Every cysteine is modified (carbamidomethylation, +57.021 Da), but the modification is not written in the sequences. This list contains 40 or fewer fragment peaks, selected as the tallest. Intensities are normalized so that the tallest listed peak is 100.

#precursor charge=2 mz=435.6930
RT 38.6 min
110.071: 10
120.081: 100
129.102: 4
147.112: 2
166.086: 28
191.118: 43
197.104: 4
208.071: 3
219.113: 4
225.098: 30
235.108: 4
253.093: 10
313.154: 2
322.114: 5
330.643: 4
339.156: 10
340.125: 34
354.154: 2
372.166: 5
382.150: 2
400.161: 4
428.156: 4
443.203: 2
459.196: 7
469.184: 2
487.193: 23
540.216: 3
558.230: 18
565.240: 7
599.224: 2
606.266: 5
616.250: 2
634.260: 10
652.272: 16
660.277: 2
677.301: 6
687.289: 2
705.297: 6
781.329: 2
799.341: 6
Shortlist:
* AFSHDFF, probability 99%
Chemical formula: C43H51N9O11; Precursor error: +0.7 ppm; Share of listed intensity explained: 89%; Peptide ends: one end was not made by the enzyme; Stretches of unproven order: none
Ion assignments: 166.086 is y1 | 313.154 is y2 | 565.240 is y4 | 652.272 is y5 | 799.341 is y6 | 219.113 is b2 | 443.203 is b4 | 558.230 is b5 | 705.297 is b6 | 634.260 is y5-H2O | 781.329 is y6-H2O | 540.216 is b5-H2O | 687.289 is b6-H2O | 191.118 is a2 | 677.301 is a6 | 197.104 is int. SH-CO | 225.098 is int. SH | 235.108 is int. FS | 253.093 is int. HD | 322.114 is int. SHD-H2O | 340.125 is int. SHD | 354.154 is int. FSH-H2O | 372.166 is int. FSH | 400.161 is int. HDF | 487.193 is int. FSHD | 110.071 is H immonium | 120.081 is F immonium

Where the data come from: The sample: run type: standard; material: synthetic tryptic peptide pool. Spectra were acquired by HCD fragmentation; the instrument was Orbitrap Fusion ETD. Material: synthetic peptides.